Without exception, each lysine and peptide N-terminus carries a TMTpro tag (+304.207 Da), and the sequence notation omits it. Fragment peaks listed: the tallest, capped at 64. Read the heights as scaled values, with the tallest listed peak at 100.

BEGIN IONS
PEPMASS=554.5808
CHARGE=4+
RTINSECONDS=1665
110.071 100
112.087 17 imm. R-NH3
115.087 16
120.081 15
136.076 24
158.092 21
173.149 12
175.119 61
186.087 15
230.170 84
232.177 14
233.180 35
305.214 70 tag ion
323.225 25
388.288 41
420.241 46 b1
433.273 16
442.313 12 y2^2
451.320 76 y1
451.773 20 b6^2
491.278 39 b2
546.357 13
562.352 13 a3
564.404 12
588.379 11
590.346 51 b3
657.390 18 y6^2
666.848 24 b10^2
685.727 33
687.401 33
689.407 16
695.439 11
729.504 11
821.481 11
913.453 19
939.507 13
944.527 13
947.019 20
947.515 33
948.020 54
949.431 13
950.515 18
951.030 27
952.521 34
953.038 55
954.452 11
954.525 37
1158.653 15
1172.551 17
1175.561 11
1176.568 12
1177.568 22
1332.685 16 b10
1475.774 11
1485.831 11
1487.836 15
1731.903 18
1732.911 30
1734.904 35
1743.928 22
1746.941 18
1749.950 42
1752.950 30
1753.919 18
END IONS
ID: DAVVGRPSMDKK, probability 99%
Modifications: only the fixed ones; Molecular formula: C78[13C]21H170N20[15N]6O27S; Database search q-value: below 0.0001; Observed mass: 2214.294 Da; Order not fixed by the main ion series: V4-R6, P7-D10

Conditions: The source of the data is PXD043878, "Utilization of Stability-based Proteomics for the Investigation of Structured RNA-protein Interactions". The analysed material came from Homo sapiens. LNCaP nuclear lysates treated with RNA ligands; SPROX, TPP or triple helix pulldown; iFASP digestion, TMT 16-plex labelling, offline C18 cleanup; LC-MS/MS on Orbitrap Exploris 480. Sample conditions: strain: LNCaP; material: nuclear lysate. Cleaved with trypsin. Instrument used: Orbitrap Exploris 480. Fragmentation used: HCD.